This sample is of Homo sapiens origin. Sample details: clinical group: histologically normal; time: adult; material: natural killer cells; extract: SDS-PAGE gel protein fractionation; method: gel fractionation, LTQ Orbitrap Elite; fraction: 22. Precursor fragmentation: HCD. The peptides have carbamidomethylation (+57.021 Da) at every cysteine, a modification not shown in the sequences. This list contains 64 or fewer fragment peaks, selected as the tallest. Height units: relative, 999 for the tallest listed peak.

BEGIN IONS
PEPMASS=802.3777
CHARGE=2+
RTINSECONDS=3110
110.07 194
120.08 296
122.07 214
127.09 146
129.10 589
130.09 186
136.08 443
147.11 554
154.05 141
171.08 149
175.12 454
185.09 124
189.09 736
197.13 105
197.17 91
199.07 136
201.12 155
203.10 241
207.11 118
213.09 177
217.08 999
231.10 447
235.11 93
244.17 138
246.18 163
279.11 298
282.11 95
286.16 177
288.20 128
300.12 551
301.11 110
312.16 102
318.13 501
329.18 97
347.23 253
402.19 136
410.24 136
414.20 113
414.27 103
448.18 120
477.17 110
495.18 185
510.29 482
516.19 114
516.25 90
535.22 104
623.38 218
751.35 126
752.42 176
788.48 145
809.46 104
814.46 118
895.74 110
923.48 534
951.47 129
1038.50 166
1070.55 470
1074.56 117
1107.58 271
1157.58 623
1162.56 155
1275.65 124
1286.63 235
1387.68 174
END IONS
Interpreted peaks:
147.11 → y(1)+ +K
246.18 → y(2)+ +V
347.23 → y(3)+ +T
510.29 → y(4)+ +Y
623.38 → y(5)+ +I
752.42 → y(6)+ +E
923.48 → y(8)+ +GN
1070.55 → y(9)+ +F
1157.58 → y(10)+ +S
1286.63 → y(11)+ +E
1387.68 → y(12)+ +T
217.08 → b(2)+ +SE
318.13 → b(3)+ +T
129.10 → y(1)-H2O+
130.09 → y(1)-NH3+
199.07 → b(2)-H2O+
300.12 → b(3)-H2O+
516.19 → b(5)-H2O+
189.09 → a(2)+
201.12 → int TV
203.10 → int ET-CO
207.11 → int SF-CO
213.09 → int ET-H2O
231.10 → int ET
235.11 → int SF
301.11 → int GNE
414.20 → int GNEI
448.18 → int FGNE
120.08 → immonium F
136.08 → immonium Y
Suggested sequence: SETESFGNEIYTVK (confidence 0.99)
Formula: C70H106N16O27
Precursor mass error: -0.3 ppm
Explained intensity: 66%
Bonds covered: 11 of 13
Source protein: mRNA cap guanine-N(7) methyltransferase (RNMT, O43148)
Protein's organism: Homo sapiens
Neutral mass: 1602.741 Da
Order not shown by the fragments: S1-E2, G7-N8